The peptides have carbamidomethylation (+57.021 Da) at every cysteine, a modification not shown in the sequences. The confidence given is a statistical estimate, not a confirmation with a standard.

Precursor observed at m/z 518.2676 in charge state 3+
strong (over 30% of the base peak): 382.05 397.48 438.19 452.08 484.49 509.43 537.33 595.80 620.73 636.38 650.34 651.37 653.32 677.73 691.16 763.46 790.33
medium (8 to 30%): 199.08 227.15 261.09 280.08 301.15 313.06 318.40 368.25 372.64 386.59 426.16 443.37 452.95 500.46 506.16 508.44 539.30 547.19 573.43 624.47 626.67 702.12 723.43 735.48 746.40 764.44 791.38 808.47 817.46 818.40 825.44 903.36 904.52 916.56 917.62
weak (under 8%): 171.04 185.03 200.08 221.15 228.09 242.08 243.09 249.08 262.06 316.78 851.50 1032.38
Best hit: DR(+6)YDSFIELQEK(+4)
Posterior probability: 98%
Precursor mass error: -0.3 ppm; From protein: Phenylalanine--tRNA ligase beta subunit (FARSB, Q9NSD9); Position in protein: 134-145; Residues whose order the peaks leave open: D1-Y3, D4-F6
Fragment assignments: b3^2 (221.15) | b2-NH3 or y4^2 (261.09) | y2 (280.08) | y6^2 (382.05) | b7-H2O^2 (443.37) | b7^2 (452.08) | b4-NH3 (539.30) | b9^2 (573.43) | y5 (650.34) | y5+i (651.37) | b11^2 (702.12) | y6 (763.46) | y6+i (764.44) | b6 (790.33) | b6+i (791.38) | b7 (903.36) | b7+i (904.52) | b8 (1032.38)

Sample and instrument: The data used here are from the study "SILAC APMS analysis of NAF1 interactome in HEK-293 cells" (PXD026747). The sample originates from Homo sapiens. Experimental condition: strain: Flp-In T-REx 293; material: cells; time: 3 h induction. Proteins were cut into peptides with trypsin. The experiment used LTQ Orbitrap Elite as its mass spectrometer. The fragment scans are low resolution (about ±0.5 m/z).